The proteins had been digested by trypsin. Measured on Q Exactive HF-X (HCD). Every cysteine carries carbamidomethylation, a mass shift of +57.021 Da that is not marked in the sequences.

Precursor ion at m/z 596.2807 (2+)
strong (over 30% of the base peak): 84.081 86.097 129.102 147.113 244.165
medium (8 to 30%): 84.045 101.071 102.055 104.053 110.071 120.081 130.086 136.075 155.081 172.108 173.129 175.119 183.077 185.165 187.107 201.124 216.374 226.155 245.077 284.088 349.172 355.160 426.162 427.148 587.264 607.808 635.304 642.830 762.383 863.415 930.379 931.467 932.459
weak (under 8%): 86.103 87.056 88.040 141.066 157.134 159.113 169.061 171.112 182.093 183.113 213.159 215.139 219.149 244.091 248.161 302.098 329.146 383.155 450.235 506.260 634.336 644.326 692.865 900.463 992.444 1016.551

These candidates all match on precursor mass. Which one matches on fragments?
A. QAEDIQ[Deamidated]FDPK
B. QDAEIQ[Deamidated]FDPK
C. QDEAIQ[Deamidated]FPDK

A, peptide QAEDIQ[Deamidated]FDPK. b and y ions that find a matching peak: 7 for A, 5 for B and 4 for C.

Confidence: 99%
Assigned peaks: 244.17 [y2], 86.10 [immonium L/I], 129.10 [y1-H2O], 147.11 [y1], 84.08 [immonium K-NH3], 130.09 [y1-NH3], 102.06 [immonium E], 120.08 [immonium F], 84.05 [immonium E-H2O], 930.38 [b8-H2O], 101.07 [a1], 226.16 [y2-H2O], 183.08 [b2-NH3], 427.15 [b4-NH3], 635.30 [y5], 172.11 [a2], 863.42 [y7], 426.16 [b4-H2O], 245.08 [int. ED], 182.09 [b2-H2O], 506.26 [y4], 329.15 [b3], 992.44 [y8], 88.04 [immonium D]